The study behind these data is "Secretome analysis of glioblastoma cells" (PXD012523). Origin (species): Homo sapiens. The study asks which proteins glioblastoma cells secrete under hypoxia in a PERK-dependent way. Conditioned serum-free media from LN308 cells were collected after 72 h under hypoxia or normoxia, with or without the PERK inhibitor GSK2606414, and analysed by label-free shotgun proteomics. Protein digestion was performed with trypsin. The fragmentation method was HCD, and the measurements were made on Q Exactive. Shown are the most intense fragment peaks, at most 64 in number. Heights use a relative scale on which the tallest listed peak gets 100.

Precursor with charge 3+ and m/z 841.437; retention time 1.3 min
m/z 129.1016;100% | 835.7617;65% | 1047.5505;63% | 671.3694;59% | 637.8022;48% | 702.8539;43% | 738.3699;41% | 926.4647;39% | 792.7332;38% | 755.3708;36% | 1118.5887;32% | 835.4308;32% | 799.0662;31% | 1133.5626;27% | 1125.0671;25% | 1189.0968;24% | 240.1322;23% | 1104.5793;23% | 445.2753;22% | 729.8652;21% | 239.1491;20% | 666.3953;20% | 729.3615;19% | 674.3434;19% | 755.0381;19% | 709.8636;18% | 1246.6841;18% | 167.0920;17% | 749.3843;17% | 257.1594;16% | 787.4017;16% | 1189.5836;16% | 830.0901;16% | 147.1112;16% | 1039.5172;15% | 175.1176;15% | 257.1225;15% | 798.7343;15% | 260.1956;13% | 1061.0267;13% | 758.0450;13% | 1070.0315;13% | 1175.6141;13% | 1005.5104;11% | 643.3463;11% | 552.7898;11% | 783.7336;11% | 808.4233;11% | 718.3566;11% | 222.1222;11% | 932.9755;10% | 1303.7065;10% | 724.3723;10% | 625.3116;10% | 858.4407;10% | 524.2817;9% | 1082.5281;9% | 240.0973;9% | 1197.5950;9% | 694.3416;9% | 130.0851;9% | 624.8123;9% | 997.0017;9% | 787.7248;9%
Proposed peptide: KQQQQQQQGH[+57.0215]KAPAAHPEGQLK
Confidence: tentative
Other candidates: KQQQQQQQGHK[+57.0215]APAAHPEGQLK [speculative]
The doubt is over which residue is modified.
Observed mass: 2521.289 Da
Identified fragments (top candidate):
147.1112	y1
260.1956	y2
445.2753	y4
671.3694	y6
808.4233	y7
1047.5505	y10
524.2817	y10++
1118.5887	y11
1246.6841	y12
1005.5104	y18++
1133.5626	y20++
1197.5950	y21++
798.7343	y21+++
257.1594	b2
1082.5281	b9
702.8539	b11++
738.3699	b12++
926.4647	b16++
1039.5172	b18++
129.1016	y1-H2O
130.0851	y1-NH3
932.9755	y17-NH3++
997.0017	y18-NH3++
1061.0267	y19-NH3++
1125.0671	y20-NH3++
1189.0968	y21-NH3++
239.1491	b2-H2O
240.1322	b2-NH3
694.3416	b11-NH3++
729.3615	b12-H2O++
729.8652	b12-NH3++
835.4308	prec-H2O+++
835.7617	prec-NH3+++
257.1225	QQ internal
799.0662	y21+++ isotope